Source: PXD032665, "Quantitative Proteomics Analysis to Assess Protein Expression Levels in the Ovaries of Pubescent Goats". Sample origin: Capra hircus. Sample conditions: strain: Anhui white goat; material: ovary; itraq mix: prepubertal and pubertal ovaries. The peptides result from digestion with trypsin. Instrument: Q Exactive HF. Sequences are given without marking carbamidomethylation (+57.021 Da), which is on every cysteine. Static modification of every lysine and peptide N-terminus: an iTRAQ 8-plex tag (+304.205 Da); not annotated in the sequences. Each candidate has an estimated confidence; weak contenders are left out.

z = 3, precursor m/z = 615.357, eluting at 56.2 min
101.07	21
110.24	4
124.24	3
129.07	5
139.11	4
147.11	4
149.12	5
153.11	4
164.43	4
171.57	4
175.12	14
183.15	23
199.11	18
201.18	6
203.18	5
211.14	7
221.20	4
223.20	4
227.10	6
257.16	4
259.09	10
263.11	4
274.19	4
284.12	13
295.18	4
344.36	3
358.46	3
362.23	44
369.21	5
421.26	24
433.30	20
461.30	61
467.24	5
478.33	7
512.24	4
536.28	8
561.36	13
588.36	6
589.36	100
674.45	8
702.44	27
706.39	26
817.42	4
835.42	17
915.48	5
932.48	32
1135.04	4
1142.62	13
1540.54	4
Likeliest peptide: GVQIPLPEGIDFVR
Assignment confidence: confident
Molecular formula: C78[13C]7H138N21[15N]O23; Calculated monoisotopic mass: 1843.0510 Da; Explained intensity: 81%; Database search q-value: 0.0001; Neutral mass: 1843.049 Da
What each peak is: b3 (589.36), b2 (461.30), b1 (362.23), y8 (932.48), b4 (702.44), y6 (706.39), y3 (421.26), internal-IP-CO (183.15), Imm-Q (101.07), a2 (433.30), internal-PE-CO (199.11), y7 (835.42), y1 (175.12), y10 (1142.62), a3 (561.36), internal-PEG (284.12), a4 (674.45), y4 (536.28), internal-IP (211.14), internal-PE (227.10), y2 (274.19), y2-NH3 (257.16), y7-H2O (817.42)